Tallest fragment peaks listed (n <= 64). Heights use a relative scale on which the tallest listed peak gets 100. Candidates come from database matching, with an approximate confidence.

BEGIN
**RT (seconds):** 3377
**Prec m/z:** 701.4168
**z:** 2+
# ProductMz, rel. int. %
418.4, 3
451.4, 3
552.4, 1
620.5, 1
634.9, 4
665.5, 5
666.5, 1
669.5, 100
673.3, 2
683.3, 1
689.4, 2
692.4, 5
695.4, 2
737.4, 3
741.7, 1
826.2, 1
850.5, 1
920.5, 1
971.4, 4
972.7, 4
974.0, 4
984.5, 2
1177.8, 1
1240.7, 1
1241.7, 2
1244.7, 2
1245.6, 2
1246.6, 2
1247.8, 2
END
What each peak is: y1 +K(tmtpro) 451.4, y2 +T 552.4, y3 +L 665.5, y6 +GM(ox)D 984.5, b1 +(tmtpro)-L 418.4, b4 +GM(ox)D 737.4, b5 +L 850.5, parent-H2O^2+ 692.4, y3 isotope 666.5
Interpretation: (tmtpro)-LGM(ox)DLTK(tmtpro)
Certainty: 90%
PTMs: a TMTpro tag on the N-terminus, oxidation on M3 and a TMTpro tag on K7 | Chemical formula: C49[13C]14H110N10[15N]4O18S | Calculated mass: 1400.8194 Da | Mass error: -0.3 ppm | Explained intensity: 15%

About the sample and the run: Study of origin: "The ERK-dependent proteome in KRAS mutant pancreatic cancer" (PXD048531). Biological source: Homo sapiens. Sample conditions: material: cultured cells; health: pancreatic ductal adenocarcinoma (KRAS mutant); extract: total peptides (global proteome); multiplexed conditions: SCH772984 1 uM vs vehicle (DMSO), 1 h and 24 h; fraction: 16. Proteolytic enzyme: trypsin. Fragmentation by CID; spectra measured on Orbitrap Fusion Lumos. Fragments were measured at unit resolution, so match them within 0.5 m/z.